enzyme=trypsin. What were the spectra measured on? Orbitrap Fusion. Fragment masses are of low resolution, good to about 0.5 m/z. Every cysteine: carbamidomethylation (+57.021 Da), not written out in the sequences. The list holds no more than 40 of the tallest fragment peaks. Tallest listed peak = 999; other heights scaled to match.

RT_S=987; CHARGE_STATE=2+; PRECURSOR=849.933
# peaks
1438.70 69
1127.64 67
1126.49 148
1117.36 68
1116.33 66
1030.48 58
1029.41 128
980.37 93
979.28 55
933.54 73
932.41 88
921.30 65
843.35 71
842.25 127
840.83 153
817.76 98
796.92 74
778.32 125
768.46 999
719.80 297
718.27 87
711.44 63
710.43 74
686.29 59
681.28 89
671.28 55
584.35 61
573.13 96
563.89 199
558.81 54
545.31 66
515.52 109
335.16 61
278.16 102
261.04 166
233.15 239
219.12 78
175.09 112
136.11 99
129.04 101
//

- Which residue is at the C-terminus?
  R, that is, arginine.

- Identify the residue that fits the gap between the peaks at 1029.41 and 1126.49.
  The two peaks differ by 97.08; this matches proline (P), residue mass 97.05.

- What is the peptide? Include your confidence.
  {"YPPTGGPPPGPPPPSQR": "99%"}

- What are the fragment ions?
  175.09: y1 | 233.15: a2 | 261.04: b2 | 515.52: y10^2 | 545.31: a6 | 563.89: y11^2 | 573.13: b6 | 584.35: y5 | 671.28: y14^2 | 681.28: y6 | 719.80: y15^2 | 768.46: y16^2 | 778.32: y7 | 840.83: p-H2O^2 | 921.30: b10 | 932.41: y9 | 1029.41: y10 | 1030.48: y10+i | 1126.49: y11 | 1127.64: y11+i | 1438.70: y15

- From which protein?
  SD04973p (anon-WO0118547.91, Q960E4, Drosophila melanogaster), residues 105 to 121 (shared; other genes: 1).

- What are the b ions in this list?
  b2, b6 and b10.